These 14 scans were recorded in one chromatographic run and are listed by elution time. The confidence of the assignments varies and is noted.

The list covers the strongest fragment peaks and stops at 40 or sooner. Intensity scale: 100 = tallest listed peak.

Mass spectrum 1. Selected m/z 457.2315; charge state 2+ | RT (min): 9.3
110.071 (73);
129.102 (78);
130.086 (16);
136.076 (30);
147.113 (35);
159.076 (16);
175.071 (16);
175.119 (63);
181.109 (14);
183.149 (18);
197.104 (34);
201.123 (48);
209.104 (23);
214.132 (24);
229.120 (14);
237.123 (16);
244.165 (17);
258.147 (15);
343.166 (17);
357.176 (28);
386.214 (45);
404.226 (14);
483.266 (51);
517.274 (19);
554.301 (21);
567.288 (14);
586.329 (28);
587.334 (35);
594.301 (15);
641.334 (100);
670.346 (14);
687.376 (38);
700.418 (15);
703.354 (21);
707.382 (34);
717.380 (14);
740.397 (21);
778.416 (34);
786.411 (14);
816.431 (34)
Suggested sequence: LSPEDQPK
Posterior probability: 90%
Peak labels:
- y1, 147.113
- y2, 244.165
- y6^2, 357.176
- b2, 201.123
- y1-H2O, 129.102
- y1-NH3, 130.086

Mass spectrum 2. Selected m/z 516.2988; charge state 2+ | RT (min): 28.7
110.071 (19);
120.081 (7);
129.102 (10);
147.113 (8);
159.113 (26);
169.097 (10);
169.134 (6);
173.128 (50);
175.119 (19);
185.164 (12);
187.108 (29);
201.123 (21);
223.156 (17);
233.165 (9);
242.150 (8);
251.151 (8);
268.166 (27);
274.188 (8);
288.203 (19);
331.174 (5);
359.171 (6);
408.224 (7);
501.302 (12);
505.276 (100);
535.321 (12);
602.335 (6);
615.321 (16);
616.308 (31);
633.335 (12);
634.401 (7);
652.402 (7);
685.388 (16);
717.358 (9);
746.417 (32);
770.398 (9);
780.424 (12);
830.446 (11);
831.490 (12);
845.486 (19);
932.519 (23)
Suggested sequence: VSVIQPGGFK
Posterior probability: 99%
Peak labels:
- y1, 147.113
- y4, 408.224
- y5, 505.276
- y6, 633.335
- y7, 746.417
- y8, 845.486
- y9, 932.519
- b2, 187.108
- y1-H2O, 129.102
- y6-NH3, 616.308
- b2-H2O, 169.097
- b3-H2O, 268.166
- a2, 159.113
- int(IQ), 242.150
- int(PGGF), 359.171
- immonium F, 120.081

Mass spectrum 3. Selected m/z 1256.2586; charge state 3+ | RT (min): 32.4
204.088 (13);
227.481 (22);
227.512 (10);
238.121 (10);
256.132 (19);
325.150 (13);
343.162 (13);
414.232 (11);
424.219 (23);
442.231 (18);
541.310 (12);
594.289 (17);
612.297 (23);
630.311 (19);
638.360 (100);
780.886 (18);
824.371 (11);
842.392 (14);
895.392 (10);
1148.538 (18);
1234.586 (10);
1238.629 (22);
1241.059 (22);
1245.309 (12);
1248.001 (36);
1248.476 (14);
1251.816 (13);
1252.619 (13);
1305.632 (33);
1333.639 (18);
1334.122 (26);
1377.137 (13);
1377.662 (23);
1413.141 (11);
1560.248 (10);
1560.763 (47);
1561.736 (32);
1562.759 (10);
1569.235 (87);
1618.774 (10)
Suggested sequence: TSPGTSVPSEASPTATPESSTSFPSAPASGMSHPPPTAR
Posterior probability: 90%
Peak labels:
- y5, 541.310
- y6, 638.360
- y13, 1305.632
- y16, 1560.763
- y16^2, 780.886
- y23^2, 1148.538
- y25^2, 1234.586
- y27^2, 1333.639
- y28^2, 1377.137
- y32^2, 1569.235
- y33^2, 1618.774
- b4, 343.162
- b7, 630.311
- b4-H2O, 325.150
- b7-H2O, 612.297
- int(PGT-H2O), 238.121
- int(PGT), 256.132
- int(PSAPA), 424.219
- int(PGTSV), 442.231

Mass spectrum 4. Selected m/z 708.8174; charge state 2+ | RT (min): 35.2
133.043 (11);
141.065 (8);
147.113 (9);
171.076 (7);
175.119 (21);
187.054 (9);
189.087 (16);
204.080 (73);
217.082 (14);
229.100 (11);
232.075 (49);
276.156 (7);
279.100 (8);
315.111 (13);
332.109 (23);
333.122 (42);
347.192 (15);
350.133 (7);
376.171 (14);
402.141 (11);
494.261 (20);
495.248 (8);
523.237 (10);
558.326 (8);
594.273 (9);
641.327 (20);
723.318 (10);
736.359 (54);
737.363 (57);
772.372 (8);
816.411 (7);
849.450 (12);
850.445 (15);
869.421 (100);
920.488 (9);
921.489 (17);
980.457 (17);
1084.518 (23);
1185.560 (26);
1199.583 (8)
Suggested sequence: C(cam)ATSQPMFFAEK
Posterior probability: 99%
Peak labels:
- y1, 147.113
- y2, 276.156
- y3, 347.192
- y4, 494.261
- y5, 641.327
- y6, 772.372
- y7, 869.421
- y9, 1084.518
- y10, 1185.560
- b2, 232.075
- b3, 333.122
- y8-NH3, 980.457
- b3-H2O, 315.111
- b4-H2O, 402.141
- a1, 133.043
- a2, 204.080
- int(TS-H2O), 171.076
- int(TS), 189.087
- int(PM), 229.100
- int(PMF), 376.171
- int(PMFF), 523.237
- int(PMFFA), 594.273
- int(PMFFAE), 723.318

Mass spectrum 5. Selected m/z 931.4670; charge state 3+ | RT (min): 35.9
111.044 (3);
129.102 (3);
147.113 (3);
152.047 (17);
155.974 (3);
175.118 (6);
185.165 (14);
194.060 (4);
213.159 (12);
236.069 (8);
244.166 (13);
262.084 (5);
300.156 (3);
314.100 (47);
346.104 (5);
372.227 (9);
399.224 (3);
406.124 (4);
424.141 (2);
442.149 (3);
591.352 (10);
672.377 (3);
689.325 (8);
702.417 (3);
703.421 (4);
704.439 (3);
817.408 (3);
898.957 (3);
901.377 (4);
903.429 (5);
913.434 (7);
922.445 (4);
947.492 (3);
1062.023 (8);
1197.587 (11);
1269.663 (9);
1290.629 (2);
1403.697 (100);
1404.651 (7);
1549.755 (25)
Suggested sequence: VLADPSSPQQEGEGKPLELTEDVEPK
Posterior probability: 90%
Peak labels:
- y1, 147.113
- y2, 244.166
- y7, 817.408
- y11, 1269.663
- y19^2, 1062.023
- y22^2, 1197.587
- y24^2, 1290.629
- b2, 213.159
- b4, 399.224
- y1-H2O, 129.102
- a2, 185.165
- int(LAD), 300.156

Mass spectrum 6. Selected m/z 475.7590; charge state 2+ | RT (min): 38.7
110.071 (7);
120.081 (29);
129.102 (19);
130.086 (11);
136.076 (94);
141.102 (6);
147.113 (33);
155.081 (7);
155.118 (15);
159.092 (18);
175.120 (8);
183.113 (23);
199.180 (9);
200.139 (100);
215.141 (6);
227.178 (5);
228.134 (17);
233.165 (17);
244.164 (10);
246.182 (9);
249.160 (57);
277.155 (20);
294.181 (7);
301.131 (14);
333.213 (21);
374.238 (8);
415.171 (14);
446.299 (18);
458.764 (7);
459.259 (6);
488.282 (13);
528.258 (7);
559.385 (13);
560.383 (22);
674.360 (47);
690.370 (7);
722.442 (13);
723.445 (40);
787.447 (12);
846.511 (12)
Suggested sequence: YLWNNIK
Posterior probability: 90%
Peak labels:
- y1, 147.113
- y3, 374.238
- y4, 488.282
- y5, 674.360
- y6, 787.447
- b2, 277.155
- y1-H2O, 129.102
- y1-NH3, 130.086
- a2, 249.160
- int(WNN), 415.171
- int(LWNN), 528.258
- immonium Y, 136.076
- immonium W, 159.092

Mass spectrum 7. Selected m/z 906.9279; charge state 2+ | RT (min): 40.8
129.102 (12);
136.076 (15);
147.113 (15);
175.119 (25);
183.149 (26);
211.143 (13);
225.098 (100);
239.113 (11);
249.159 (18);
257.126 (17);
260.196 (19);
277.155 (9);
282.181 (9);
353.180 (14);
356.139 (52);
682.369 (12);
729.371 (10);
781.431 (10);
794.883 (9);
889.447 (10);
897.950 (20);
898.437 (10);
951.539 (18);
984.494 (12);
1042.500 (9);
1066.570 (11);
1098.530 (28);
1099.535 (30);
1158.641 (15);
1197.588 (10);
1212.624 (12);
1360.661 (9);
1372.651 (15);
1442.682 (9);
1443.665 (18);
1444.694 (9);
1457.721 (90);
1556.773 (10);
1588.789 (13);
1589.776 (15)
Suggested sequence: SHMPYMDAVVHEIQR
Posterior probability: 99%
Peak labels:
- y1, 175.119
- y5, 682.369
- y6, 781.431
- y8, 951.539
- y9, 1066.570
- y11, 1360.661
- y12, 1457.721
- y12^2, 729.371
- y13^2, 794.883
- b2, 225.098
- b3, 356.139
- immonium Y, 136.076

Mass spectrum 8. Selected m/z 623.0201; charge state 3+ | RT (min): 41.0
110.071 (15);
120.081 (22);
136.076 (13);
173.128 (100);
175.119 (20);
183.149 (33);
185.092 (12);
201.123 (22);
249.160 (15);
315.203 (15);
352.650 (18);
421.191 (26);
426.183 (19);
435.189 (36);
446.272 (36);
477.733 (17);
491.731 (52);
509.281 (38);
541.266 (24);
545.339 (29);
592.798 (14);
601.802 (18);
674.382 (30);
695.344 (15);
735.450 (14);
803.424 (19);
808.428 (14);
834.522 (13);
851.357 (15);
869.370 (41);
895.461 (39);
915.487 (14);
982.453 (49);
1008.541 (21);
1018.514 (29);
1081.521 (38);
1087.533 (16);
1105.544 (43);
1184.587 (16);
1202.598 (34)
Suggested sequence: YLQGTGSVAGVVLLPAGHK
Posterior probability: 60%
Runners-up: something unlisted (confidence 40%)
Peak labels:
- y5, 509.281
- y7, 735.450
- y8, 834.522
- a2, 249.160
- immonium H, 110.071
- immonium Y, 136.076
Probably mixed in: SLQDTAELLSLENHPAK (3+), giving b2 201.123, y3 315.203, y6 695.344, y7 808.428, y8 895.461, y9 1008.541

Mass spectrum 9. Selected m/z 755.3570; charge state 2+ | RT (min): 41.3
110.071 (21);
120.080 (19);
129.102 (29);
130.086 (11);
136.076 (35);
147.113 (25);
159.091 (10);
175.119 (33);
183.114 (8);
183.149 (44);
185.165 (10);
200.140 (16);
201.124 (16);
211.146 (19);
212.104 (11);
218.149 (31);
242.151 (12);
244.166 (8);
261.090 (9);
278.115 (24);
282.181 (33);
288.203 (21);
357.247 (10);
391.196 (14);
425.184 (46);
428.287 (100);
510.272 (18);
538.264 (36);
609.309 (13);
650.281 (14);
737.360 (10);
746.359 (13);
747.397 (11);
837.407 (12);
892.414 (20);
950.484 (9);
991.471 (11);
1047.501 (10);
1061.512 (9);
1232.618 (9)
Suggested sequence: YNLQVLEAEGDMK
Posterior probability: 90%
Peak labels:
- y1, 147.113
- y6, 650.281
- y8, 892.414
- y9, 991.471
- y11, 1232.618
- b2, 278.115
- b3, 391.196
- y1-H2O, 129.102
- y1-NH3, 130.086
- b2-NH3, 261.090
- prec-H2O^2, 746.359
- immonium Y, 136.076

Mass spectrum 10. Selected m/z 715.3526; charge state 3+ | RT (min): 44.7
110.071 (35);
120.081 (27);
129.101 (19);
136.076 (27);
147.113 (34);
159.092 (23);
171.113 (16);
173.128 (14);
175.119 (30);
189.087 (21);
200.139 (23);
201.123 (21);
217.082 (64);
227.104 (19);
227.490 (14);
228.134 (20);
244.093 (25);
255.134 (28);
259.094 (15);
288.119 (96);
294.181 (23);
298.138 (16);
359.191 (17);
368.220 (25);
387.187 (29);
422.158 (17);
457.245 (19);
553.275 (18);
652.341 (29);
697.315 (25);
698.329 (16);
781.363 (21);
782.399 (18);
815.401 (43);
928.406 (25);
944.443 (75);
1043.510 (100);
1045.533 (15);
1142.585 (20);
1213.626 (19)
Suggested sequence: IPEAVDFGTTSSLHFVHMR
Posterior probability: 60%
Runners-up: something unlisted (confidence 40%)
Peak labels:
- y1, 175.119
- immonium H, 110.071
- immonium F, 120.081
Probably mixed in: SEAVVEYVFSGSR (2+), giving b2 217.082, b3 288.119, b4 387.187, y5 553.275, y6 652.341, y7 815.401, y8 944.443, y9 1043.510, y10 1142.585, y11 1213.626

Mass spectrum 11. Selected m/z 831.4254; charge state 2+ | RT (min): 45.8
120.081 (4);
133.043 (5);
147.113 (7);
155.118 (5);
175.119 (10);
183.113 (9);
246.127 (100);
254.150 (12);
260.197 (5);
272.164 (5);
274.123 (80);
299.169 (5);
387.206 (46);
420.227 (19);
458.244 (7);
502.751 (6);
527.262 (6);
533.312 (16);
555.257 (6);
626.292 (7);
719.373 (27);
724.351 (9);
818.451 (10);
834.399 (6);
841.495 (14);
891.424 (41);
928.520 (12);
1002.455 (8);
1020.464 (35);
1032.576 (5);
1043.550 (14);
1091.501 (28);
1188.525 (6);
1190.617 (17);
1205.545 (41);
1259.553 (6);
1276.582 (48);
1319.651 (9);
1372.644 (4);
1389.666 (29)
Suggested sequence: GTIAEFDSPSNLIAAR
Posterior probability: 90%
Peak labels:
- y1, 175.119
- y8, 841.495
- y9, 928.520
- y10, 1043.550
- y11, 1190.617
- y12, 1319.651
- b3, 272.164
- b3-H2O, 254.150
- immonium F, 120.081
Probably mixed in: C(cam)LLANAEGDGELC(cam)IK (2+), giving y1 147.113, y2 260.197, b2 274.123, b3 387.206, y3 420.227, b4 458.244, y4 533.312, y6 719.373, y7 834.399, y8 891.424, y9 1020.464, y10 1091.501, y11 1205.545, y12 1276.582, y13 1389.666

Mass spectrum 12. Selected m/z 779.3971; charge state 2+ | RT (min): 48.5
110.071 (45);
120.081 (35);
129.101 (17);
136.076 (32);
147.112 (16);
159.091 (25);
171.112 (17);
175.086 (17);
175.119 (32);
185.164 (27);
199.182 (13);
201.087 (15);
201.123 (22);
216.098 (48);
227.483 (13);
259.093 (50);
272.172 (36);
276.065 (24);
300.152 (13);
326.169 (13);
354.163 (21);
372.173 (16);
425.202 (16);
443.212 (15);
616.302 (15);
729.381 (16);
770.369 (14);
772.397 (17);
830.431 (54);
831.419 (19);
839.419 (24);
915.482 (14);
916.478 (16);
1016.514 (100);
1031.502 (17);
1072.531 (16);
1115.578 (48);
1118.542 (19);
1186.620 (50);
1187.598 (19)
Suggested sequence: EEIAVWTNLTEPR
Posterior probability: 98%
Peak labels:
- y1, 175.119
- y2, 272.172
- y6, 729.381
- y7, 830.431
- y8, 1016.514
- y9, 1115.578
- y10, 1186.620
- b2, 259.093
- b3, 372.173
- b4, 443.212
- b3-H2O, 354.163
- b4-H2O, 425.202
- int(AV), 171.112
- int(TN), 216.098
- immonium W, 159.091

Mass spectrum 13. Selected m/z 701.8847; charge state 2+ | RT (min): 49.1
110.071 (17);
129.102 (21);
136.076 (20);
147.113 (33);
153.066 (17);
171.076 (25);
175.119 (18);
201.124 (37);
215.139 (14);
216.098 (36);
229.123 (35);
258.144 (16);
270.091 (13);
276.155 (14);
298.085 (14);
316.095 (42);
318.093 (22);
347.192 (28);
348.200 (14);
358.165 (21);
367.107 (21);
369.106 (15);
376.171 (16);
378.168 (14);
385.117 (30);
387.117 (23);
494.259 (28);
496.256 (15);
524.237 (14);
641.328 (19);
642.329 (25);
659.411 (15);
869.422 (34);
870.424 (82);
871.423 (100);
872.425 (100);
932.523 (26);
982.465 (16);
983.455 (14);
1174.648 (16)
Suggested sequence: VEELTTDLEILK
Posterior probability: 90%
Peak labels:
- y1, 147.113
- y8, 932.523
- y10, 1174.648
- b2, 229.123
- b3, 358.165
- y1-H2O, 129.102
- a2, 201.124

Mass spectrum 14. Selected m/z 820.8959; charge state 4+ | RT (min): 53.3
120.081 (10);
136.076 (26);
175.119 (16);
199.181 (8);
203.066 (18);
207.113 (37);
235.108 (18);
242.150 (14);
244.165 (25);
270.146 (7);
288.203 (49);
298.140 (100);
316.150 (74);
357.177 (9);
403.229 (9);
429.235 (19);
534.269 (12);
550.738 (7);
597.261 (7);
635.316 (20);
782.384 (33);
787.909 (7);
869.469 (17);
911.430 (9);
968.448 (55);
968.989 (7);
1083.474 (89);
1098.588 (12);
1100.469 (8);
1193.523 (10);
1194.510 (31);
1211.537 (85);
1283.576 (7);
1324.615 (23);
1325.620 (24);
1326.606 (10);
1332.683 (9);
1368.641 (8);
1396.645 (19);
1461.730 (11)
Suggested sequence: AYAANSHQEQMLAQYIESFTQGSIEAHKK
Posterior probability: 90%
Peak labels:
- y8, 869.469
- y10, 1098.588
- y12, 1332.683
- y13, 1461.730
- y14^2, 787.909
- y17^2, 968.989
- b2, 235.108
- b10, 1100.469
- b10^2, 550.738
- b19-NH3^2, 1083.474
- a2, 207.113
- immonium F, 120.081
- immonium Y, 136.076
Probably mixed in: DSLLQDGEFTMDLR (2+), giving y1 175.119, b2 203.066, y2 288.203, b3 316.150, y3 403.229, b4 429.235, y4 534.269, y5 635.316, y6 782.384, y7 911.430, y8 968.448, y10 1211.537, y11 1324.615

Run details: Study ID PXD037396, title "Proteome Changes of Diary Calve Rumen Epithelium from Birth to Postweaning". This sample is of Bos taurus origin. Recorded for this sample: strain: Holstein; material: rumen epithelium. Proteolysis: trypsin. Instrument: Q Exactive HF, HCD.